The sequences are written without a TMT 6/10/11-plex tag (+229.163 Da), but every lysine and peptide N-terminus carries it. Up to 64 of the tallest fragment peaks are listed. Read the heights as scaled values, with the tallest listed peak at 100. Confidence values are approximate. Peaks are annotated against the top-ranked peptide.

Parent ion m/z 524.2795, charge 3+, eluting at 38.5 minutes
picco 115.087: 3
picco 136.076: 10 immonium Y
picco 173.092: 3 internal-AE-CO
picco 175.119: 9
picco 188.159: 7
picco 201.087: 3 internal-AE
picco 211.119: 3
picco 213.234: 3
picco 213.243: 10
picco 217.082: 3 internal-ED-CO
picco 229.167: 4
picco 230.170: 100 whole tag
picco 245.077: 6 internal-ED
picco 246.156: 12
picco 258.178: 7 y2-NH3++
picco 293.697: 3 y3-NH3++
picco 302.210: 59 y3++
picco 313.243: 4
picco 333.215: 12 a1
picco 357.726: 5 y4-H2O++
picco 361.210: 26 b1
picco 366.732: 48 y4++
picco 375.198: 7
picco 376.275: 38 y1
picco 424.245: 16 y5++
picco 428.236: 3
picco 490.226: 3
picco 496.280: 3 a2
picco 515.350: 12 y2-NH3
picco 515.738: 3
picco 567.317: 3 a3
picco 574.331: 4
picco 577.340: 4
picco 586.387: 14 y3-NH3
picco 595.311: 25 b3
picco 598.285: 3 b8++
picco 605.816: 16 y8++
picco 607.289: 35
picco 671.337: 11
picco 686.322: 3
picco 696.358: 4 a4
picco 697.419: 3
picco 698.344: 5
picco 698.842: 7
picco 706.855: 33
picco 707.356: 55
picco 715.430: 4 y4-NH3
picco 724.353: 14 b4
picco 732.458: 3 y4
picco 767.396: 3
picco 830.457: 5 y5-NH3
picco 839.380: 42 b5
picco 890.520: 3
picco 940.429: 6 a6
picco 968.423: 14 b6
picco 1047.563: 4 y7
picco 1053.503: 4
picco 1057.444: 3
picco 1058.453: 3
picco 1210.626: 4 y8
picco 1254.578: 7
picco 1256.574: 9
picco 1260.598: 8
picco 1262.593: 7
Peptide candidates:
* MYAEDEARK	0.99
PTMs: only the fixed ones
Molecular formula: C62[13C]8H113N15[15N]2O21S
Mass error: -3.8 ppm
Explained intensity: 65%
Bond coverage: 7 of 8
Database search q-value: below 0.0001
Protein match: Acylphosphatase-2 (ACYP2, P00818)
Residues: 25-33
Protein's organism: Equus caballus
Order not shown by the fragments: A7-R8

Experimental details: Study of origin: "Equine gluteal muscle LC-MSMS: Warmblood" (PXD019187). This sample is of Equus caballus origin. Experimental condition: strain: Warmblood; material: gluteus medius muscle; mixed groups: myofibrillar myopathy and control horses in one TMT10 set; extract: RIPA buffer protein extract, tryptic peptides. Digestion enzyme: trypsin. MS used: Q Exactive HF.